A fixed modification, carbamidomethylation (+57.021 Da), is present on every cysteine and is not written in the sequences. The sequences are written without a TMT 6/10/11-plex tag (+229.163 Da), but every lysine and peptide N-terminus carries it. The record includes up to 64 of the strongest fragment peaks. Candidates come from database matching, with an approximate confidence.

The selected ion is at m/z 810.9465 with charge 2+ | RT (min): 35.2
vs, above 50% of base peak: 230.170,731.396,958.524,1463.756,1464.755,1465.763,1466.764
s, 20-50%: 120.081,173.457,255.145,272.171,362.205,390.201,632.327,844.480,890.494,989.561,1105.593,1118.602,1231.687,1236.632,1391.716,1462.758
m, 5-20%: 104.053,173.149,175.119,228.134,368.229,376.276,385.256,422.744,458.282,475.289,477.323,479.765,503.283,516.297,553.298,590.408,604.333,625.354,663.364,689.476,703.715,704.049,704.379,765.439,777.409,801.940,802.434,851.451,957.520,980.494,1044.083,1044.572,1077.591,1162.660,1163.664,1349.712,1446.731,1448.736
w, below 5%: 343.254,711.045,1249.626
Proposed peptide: CLEVLNFMLPR
Match probability: 99%
Alternative assignments: none found
Mods: only the fixed ones
Error: +3.3 ppm
Bond coverage: 10 of 10
Protein: Dynein axonemal heavy chain 6 (DNAH6, Q9C0G6)
Neutral mass: 1619.878 Da
Fragment matches: b6 958.52 | b4 731.40 | tag ion 230.17 | b1 390.20 | b3 632.33 | y10 1231.69 | y2-NH3 255.15 | b7 1105.59 | y9 1118.60 | b8 1236.63 | b5 844.48 | y8 989.56 | y2 272.17 | a1 362.21 | y7 890.49 | immonium F 120.08 | b9 1349.71 | y1 175.12 | y6 777.41 | b2 503.28 | p-NH3 2+ 802.43 | immonium M 104.05 | y4 516.30 | y5 663.36 | a2 475.29 | a3 604.33 | y3-NH3 368.23 | a7 1077.59 | internal-LN 228.13 | p-H2O 2+ 801.94 | y3 385.26

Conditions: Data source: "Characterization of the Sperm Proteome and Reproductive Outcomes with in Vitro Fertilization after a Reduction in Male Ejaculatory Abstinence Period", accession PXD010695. The sample was sourced from Homo sapiens. Conditions of this sample: material: sperm from semen; clinical group: normal. Protease for the digest: trypsin. Mass spectrometer Orbitrap Fusion, fragmentation HCD.